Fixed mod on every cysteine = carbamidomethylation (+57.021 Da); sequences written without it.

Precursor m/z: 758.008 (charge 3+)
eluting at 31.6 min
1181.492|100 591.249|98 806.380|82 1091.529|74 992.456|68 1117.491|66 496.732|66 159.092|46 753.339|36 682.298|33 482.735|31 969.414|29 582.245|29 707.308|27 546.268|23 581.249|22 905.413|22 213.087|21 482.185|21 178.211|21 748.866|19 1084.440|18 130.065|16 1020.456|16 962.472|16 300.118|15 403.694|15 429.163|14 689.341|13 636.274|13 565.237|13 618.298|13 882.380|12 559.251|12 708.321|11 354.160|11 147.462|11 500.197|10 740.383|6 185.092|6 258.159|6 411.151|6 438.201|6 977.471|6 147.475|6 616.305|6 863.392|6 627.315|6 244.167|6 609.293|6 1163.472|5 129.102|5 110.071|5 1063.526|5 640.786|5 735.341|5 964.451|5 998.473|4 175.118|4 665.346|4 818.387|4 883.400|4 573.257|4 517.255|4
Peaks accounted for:
* 110.071 = immonium H
* 159.092 = immonium W
* 175.118 = y1
* 185.092 = b2
* 213.087 = internal PD
* 258.159 = y2-64
* 300.118 = internal PDS
* 354.160 = b7^2
* 403.694 = b8^2
* 411.151 = b4-17
* 429.163 = internal PDSE
* 482.185 = y3
* 496.732 = b9^2
* 500.197 = internal PDSEA
* 517.255 = y4-64
* 546.268 = b10^2
* 559.251 = y10-64^2
* 565.237 = b5
* 581.249 = y4
* 582.245 = y10-18^2
* 591.249 = y10^2
* 618.298 = y5-64
* 636.274 = b6
* 640.786 = y11^2
* 682.298 = y5
* 689.341 = y6-64
* 707.308 = b7
* 708.321 = b7 13C
* 753.339 = y6
* 806.380 = b8
* 818.387 = y7-64
* 882.380 = y7
* 905.413 = y8-64
* 964.451 = a9
* 969.414 = y8
* 992.456 = b9
* 1063.526 = a10
* 1084.440 = y9
* 1091.529 = b10
* 1117.491 = y10-64
* 1163.472 = y10-18
* 1181.492 = y10
Peptide: PSNEHAAVWVPDSEATVCM[+15.9949]R
Est. probability: 0.99
Could also be: none found
Modified residues: oxidation on M19; Chemical formula: C95H146N28O33S2; Matched intensity: 84%; Bonds covered: 15 of 19; Measured neutral mass: 2271.002 Da; Cleavage: one end was not made by the enzyme; Order not shown by the fragments: P1-S2, N3-H5, C18-M19

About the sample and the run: The sample: run type: standard; material: synthetic tryptic peptide pool. How were the spectra acquired? On Orbitrap Fusion ETD, using HCD. These are synthetic peptides, not a digest.